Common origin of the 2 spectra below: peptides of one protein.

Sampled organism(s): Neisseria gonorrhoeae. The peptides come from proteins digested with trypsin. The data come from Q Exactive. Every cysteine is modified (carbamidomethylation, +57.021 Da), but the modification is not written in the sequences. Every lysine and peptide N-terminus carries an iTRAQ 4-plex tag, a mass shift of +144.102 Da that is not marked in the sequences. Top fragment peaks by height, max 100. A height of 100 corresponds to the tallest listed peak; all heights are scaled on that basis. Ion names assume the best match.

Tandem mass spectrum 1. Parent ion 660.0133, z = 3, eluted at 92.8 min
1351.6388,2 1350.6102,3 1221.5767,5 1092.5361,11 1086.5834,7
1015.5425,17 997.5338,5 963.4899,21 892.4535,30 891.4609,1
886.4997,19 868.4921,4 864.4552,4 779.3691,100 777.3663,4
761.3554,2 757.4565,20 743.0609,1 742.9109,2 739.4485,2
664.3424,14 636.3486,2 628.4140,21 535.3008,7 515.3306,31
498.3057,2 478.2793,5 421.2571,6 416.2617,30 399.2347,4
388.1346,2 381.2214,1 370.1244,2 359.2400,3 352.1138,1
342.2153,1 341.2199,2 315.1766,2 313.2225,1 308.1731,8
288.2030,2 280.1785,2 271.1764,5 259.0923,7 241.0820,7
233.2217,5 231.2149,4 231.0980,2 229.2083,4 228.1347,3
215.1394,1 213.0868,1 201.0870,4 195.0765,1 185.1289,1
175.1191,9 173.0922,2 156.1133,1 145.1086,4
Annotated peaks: 175.1191 y1 +R | 288.2030 y2 +L | 359.2400 y3 +A | 416.2617 y4 +G | 515.3306 y5 +V | 628.4140 y6 +I | 757.4565 y7 +E | 886.4997 y8 +E | 1015.5425 y9 +E | 1086.5834 y10 +A | 308.1731 b1 +Y | 421.2571 b2 +L | 478.2793 b3 +G | 535.3008 b4 +G | 664.3424 b5 +E | 779.3691 b6 +D | 892.4535 b7 +L | 963.4899 b8 +A | 1092.5361 b9 +E | 1221.5767 b10 +E | 1350.6102 b11 +E | 271.1764 y2-NH3 | 342.2153 y3-NH3 | 399.2347 y4-NH3 | 498.3057 y5-NH3 | 739.4485 y7-H2O | 868.4921 y8-H2O | 997.5338 y9-H2O | 761.3554 b6-H2O | 280.1785 a1 | 636.3486 a5 | 864.4552 a7 | 173.0922 int AE-CO | 185.1289 int LA | 201.0870 int AE | 228.1347 int LGG | 231.0980 int EE-CO | 241.0820 int EE-H2O | 259.0923 int EE | 341.2199 int IVGA | 370.1244 int EEE-H2O | 388.1346 int EEE | 145.1086 intact tag
First choice: YLGGEDLAEEEIVGALR (very high)

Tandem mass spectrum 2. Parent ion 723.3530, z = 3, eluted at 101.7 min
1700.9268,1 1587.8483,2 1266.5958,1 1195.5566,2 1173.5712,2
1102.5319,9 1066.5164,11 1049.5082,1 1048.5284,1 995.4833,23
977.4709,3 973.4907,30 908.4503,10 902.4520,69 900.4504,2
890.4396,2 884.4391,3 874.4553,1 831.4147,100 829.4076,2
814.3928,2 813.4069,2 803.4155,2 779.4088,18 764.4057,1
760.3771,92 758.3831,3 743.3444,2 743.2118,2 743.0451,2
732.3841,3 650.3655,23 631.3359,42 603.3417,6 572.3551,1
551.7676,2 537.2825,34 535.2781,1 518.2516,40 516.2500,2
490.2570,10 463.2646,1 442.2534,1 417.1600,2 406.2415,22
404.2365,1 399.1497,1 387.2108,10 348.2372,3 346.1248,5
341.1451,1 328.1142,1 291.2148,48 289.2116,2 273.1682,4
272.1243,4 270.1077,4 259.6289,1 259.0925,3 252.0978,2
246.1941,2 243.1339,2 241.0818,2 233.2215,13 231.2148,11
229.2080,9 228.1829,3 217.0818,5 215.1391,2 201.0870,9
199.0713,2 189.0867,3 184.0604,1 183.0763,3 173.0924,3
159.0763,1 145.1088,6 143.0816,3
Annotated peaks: 291.2148 y1 +K | 406.2415 y2 +D | 537.2825 y3 +M | 650.3655 y4 +L | 779.4088 y5 +E | 908.4503 y6 +E | 995.4833 y7 +S | 1066.5164 y8 +A | 1195.5566 y9 +E | 1266.5958 y10 +A | 273.1682 b1 +Q | 387.2108 b2 +N | 518.2516 b3 +M | 631.3359 b4 +I | 760.3771 b5 +E | 831.4147 b6 +A | 902.4520 b7 +A | 973.4907 b8 +A | 1102.5319 b9 +E | 1173.5712 b10 +A | 890.4396 y6-H2O | 977.4709 y7-H2O | 743.3444 b5-NH3 | 813.4069 b6-H2O | 814.3928 b6-NH3 | 884.4391 b7-H2O | 490.2570 a3 | 603.3417 a4 | 732.3841 a5 | 803.4155 a6 | 874.4553 a7 | 143.0816 int AA | 159.0763 int AS | 173.0924 int EA-CO | 183.0763 int EA-H2O | 189.0867 int SE-CO | 199.0713 int SE-H2O | 201.0870 int EA | 215.1391 int IE-CO | 217.0818 int SE | 241.0818 int EE-H2O | 243.1339 int IE | 259.0925 int EE | 272.1243 int EAA | 328.1142 int SEE-H2O | 346.1248 int SEE | 417.1600 int EASE | 145.1088 intact tag
First choice: QNMIEAAAEASEELMDK (very high)

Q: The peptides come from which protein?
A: Elongation factor G (fusA, Q5F5S3).

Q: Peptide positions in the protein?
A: QNMIEAAAEASEELMDK (220-236), YLGGEDLAEEEIVGALR (237-253).

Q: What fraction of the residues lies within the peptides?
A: covered=34; length=701 residues; coverage=5%